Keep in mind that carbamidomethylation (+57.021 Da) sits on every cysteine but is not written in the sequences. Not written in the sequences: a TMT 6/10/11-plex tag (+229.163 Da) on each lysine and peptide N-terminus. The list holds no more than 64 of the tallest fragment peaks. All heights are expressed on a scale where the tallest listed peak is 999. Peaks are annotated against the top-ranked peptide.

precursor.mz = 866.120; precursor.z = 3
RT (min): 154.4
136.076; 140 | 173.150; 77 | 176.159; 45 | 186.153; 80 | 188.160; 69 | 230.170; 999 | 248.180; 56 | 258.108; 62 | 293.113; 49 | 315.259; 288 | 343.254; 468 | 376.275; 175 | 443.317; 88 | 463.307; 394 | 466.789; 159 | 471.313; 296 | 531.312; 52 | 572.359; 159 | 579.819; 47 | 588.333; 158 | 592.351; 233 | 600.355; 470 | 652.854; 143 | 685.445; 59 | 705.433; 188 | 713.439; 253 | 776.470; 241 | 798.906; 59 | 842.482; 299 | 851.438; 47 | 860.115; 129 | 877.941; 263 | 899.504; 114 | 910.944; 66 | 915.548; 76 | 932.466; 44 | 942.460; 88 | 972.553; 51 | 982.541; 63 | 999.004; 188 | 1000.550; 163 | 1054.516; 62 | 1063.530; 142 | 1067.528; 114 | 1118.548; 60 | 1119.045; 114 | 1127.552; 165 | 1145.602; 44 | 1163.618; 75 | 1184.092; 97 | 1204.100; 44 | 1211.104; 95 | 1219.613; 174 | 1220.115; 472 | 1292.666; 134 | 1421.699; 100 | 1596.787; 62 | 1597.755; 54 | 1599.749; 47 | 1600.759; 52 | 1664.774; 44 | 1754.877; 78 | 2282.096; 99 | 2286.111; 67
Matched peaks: 376.275 = y1, 463.307 = y2, 592.351 = y3, 705.433 = y4, 776.470 = y5, 466.789 = y6++, 531.312 = y7++, 588.333 = y8++, 652.854 = y9++, 798.906 = y11++, 1754.877 = y13, 877.941 = y13++, 942.460 = y14++, 999.004 = y15++, 1063.530 = y16++, 1127.552 = y17++, 343.254 = b1, 471.313 = b2, 600.355 = b3, 713.439 = b4, 842.482 = b5, 899.504 = b6, 1000.550 = b7, 1163.618 = b8, 1292.666 = b9, 1421.699 = b10, 1664.774 = b12, 910.944 = b13++, 1067.528 = b16++, 915.548 = y6-NH3, 579.819 = y8-NH3++, 1054.516 = y16-H2O++, 1118.548 = y17-H2O++, 1119.045 = y17-NH3++, 982.541 = b7-H2O, 1145.602 = b8-H2O, 315.259 = a1, 443.317 = a2, 572.359 = a3, 685.445 = a4, 972.553 = a7, 860.115 = precursor-H2O+++, 258.108 = int. QE, 293.113 = int. YE, 136.076 = imm. Y, 230.170 = tag ion
Sequence: LQELEGTYEENERALESK (0.99)
PTMs: only the fixed ones
Share of listed intensity explained: 82%
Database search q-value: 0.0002
Protein: Laminin subunit beta-2 (LAMB2, P55268)
Organism: Homo sapiens
Precursor neutral mass: 2595.338 Da

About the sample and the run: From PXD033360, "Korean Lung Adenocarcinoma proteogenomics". The sample was taken from Homo sapiens. Recorded for this sample: material: lung tissue; clinical group: never-smoker lung adenocarcinoma without EGFR or ALK alteration; extract: tryptic peptides, high-pH reversed-phase fraction, global proteome; fraction: 19. Digest: trypsin. Note that the data were acquired on Q Exactive with HCD fragmentation.